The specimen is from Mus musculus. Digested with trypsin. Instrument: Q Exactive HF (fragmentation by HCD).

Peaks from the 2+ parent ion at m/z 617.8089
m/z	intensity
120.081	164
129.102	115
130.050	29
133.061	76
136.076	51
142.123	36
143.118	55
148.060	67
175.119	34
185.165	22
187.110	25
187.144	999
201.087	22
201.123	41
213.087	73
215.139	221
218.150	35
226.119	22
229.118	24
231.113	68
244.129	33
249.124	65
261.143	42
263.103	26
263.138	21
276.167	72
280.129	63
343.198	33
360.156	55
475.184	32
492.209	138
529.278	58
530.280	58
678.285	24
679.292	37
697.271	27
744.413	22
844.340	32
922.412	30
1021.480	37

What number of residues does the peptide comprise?
10 amino acid residues.

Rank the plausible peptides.
1. TLVDKWPDFN [0.99]

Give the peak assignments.
y1 at 133.061 | y2 at 280.129 | y4 at 492.209 | y5 at 678.285 | b2 at 215.139 | y2-NH3 at 263.103 | y4-NH3 at 475.184 | a2 at 187.144 | int. PD at 213.087 | int. DK at 244.129 | int. VDK at 343.198 | int. PDF at 360.156 | int. VDKW at 529.278 | immonium F at 120.081

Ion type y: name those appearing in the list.
y1, y2, y4 and y5.